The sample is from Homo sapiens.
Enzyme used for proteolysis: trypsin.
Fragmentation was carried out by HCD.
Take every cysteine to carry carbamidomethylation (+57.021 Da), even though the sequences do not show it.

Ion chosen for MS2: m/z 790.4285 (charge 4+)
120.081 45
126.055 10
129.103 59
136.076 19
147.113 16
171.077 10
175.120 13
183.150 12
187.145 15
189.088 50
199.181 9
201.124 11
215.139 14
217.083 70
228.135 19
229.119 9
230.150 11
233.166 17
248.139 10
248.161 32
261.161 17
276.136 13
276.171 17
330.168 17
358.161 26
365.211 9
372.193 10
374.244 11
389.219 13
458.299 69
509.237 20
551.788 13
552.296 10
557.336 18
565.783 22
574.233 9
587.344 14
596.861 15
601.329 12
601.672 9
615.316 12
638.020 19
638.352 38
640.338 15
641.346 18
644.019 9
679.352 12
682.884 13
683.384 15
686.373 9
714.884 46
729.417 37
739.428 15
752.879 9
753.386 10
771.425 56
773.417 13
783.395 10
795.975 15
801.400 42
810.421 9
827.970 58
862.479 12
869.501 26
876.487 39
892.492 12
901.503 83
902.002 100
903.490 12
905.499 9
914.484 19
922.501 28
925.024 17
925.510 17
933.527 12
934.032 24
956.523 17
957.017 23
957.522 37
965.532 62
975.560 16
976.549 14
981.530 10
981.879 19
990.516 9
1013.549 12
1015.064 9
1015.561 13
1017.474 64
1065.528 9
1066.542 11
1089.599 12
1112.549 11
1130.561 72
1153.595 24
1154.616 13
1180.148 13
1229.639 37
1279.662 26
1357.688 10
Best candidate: SEIDEKVTDLVQFLLFKYQM[Oxidation]KEPITK
Confidence: 0.99
Alternatives: none
Backbone bonds with an ion: 19 of 25
Measured neutral mass: 3157.685 Da
Residues whose order the peaks leave open: S1-E2, K6-V7, T8-D9, Y18-Q19, M20-K21, P23-I24
Annotation: [(120.081, "imm F"), (129.103, "y1-H2O"), (136.076, "imm Y"), (147.113, "y1"), (187.145, "internal-IT-CO"), (189.088, "a2"), (201.124, "internal-VT"), (215.139, "internal-IT"), (217.083, "b2"), (228.135, "internal-VQ"), (229.119, "internal-ID"), (230.150, "y2-H2O"), (233.166, "internal-FL-CO"), (248.139, "internal-QF-CO"), (248.161, "y2"), (261.161, "internal-FL"), (276.136, "internal-QF"), (276.171, "internal-FK"), (330.168, "b3"), (358.161, "internal-EID"), (374.244, "internal-FLL"), (389.219, "internal-QFL"), (458.299, "y4"), (509.237, "b9++"), (565.783, "b10++"), (574.233, "b5"), (587.344, "y5"), (601.329, "y14+++"), (615.316, "b11++"), (641.346, "y10++"), (644.019, "y15+++"), (679.352, "b12++"), (682.884, "y11-CH4SO++"), (683.384, "y11-CH4SO++ M+1"), (714.884, "y11++"), (739.428, "y12-CH4SO++"), (752.879, "b13++"), (753.386, "b13++ M+1"), (771.425, "y12++"), (783.395, "b7-H2O"), (801.400, "b7"), (827.970, "y13++"), (862.479, "y7"), (869.501, "y14-CH4SO++"), (892.492, "y14-H2O++"), (901.503, "y14++"), (902.002, "y14++ M+1"), (905.499, "y22+++"), (933.527, "y15-CH4SO++"), (934.032, "y15-CH4SO++ M+1"), (956.523, "y15-H2O++"), (957.017, "y15-NH3++"), (957.522, "y15-NH3++ M+1"), (965.532, "y15++"), (981.530, "y24+++"), (1015.064, "y16++"), (1015.561, "y16++ M+1"), (1017.474, "b9"), (1089.599, "y9-CH4SO"), (1112.549, "b10-H2O"), (1130.561, "b10"), (1153.595, "y9"), (1229.639, "b11"), (1357.688, "b12")]